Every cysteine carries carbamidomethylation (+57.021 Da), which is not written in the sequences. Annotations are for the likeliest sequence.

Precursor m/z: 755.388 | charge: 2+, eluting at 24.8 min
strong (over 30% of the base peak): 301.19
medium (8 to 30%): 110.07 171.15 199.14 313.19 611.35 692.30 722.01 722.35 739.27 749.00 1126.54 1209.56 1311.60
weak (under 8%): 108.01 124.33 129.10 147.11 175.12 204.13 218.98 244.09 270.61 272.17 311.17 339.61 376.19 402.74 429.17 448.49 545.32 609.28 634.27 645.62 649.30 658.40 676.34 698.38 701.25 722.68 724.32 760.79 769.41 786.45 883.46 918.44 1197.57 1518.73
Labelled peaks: 147.11 = y1; 204.13 = y2; 301.19 = y3; 611.35 = y6; 698.38 = y7; 769.41 = y8; 883.46 = y9; 1126.54 = y11; 1197.57 = y12; 199.14 = b2; 313.19 = b3; 129.10 = y1-18; 724.32 = b7-17; 171.15 = a2; 244.09 = internal-N[+0.9840]Q; 311.17 = internal-PNV; 429.17 = internal-NAN[+0.9840]Q
First choice: VVNAN[+0.9840]QNASPNVPGK
How sure: 0.70
Close rivals: VVNANQ[+0.9840]NASPNVPGK - 0.30
Positional isomers that this scan does not fully resolve.
Protein: MAX gene-associated protein (MGA, Q8IWI9) | Residues: 599-613

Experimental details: Origin (species): Homo sapiens. Proteins were subjected to digestion with trypsin. Fragmentation mode: HCD.